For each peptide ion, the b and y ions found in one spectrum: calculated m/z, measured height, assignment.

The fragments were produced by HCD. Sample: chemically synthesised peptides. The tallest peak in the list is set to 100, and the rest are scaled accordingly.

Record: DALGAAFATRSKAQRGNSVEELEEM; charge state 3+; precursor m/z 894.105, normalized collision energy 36
150.058 100 y1
187.071 72 b2
279.101 18 y2
300.155 26 b3
357.177 28 b4
408.144 4 y3
428.214 15 b5
499.251 8 b6
521.228 1 y4
646.320 3 b7
772.918 4 b15 2+
801.429 3 b16 2+
858.450 9 b17 2+
901.966 4 b18 2+
931.955 14 y16 2+
951.501 8 b19 2+
974.505 8 b10
982.479 1 y17 2+
1016.022 34 b20 2+
1017.997 9 y18 2+
1061.537 3 b11
1080.543 97 b21 2+
1091.531 12 y19 2+
1127.050 19 y20 2+
1137.085 22 b22 2+
1162.569 9 y21 2+
1191.079 43 y22 2+
1201.607 53 b23 2+
1247.621 7 y23 2+
1266.128 14 b24 2+

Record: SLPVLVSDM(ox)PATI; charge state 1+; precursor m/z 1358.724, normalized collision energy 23
397.245 3 b4
401.239 18 y4
510.329 10 b5
548.275 20 y5
609.397 21 b6
663.302 6 y6
696.429 6 b7
750.334 38 y7
811.456 13 b8
849.402 18 y8
958.491 100 b9
962.486 19 y9
1055.544 4 b10
1126.581 17 b11
1158.608 48 y11
1227.629 28 b12

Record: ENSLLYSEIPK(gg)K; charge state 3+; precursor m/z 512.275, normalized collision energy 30
147.113 4 y1
243.655 9 y3 2+
244.093 1 b2
300.197 1 y4 2+
331.125 3 b3
389.251 5 y2
444.209 5 b4
486.303 100 y3
489.766 3 y7 2+
557.293 6 b5
599.388 14 y4
720.356 3 b6
728.430 5 y5
815.462 17 y6
978.525 5 y7